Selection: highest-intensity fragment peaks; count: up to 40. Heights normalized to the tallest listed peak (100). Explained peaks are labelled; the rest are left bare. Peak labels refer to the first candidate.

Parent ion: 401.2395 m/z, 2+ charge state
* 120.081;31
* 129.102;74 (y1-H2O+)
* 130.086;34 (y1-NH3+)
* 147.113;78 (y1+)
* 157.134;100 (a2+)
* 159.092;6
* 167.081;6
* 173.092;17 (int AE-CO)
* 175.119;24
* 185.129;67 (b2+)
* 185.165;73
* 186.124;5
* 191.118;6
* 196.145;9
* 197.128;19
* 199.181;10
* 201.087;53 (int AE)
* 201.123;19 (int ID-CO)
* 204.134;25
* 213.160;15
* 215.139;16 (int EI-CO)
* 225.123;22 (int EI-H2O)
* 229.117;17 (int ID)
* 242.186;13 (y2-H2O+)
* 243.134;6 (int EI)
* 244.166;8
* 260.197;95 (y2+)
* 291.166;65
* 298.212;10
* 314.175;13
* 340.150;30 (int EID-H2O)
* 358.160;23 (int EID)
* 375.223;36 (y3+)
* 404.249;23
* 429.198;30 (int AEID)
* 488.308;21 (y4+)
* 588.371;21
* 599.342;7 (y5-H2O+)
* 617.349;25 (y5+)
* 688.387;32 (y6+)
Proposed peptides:
* LAEIDLK (confidence 99%)
Modifications: none
Formula: C36H64N8O12
Theoretical neutral mass: 800.4644 Da
Precursor mass error: +0.1 ppm
Matched intensity: 69%
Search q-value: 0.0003
Protein: lipoate--protein ligase (TDE_2647, Q73JC8)
Position in protein: 308-314

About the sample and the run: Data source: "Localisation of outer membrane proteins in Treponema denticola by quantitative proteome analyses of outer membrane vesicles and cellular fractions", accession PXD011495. Source species: Treponema denticola ATCC 35405. Conditions of this sample: strain: ATCC 35405. Protease used: trypsin. For these measurements the instrument was Q Exactive.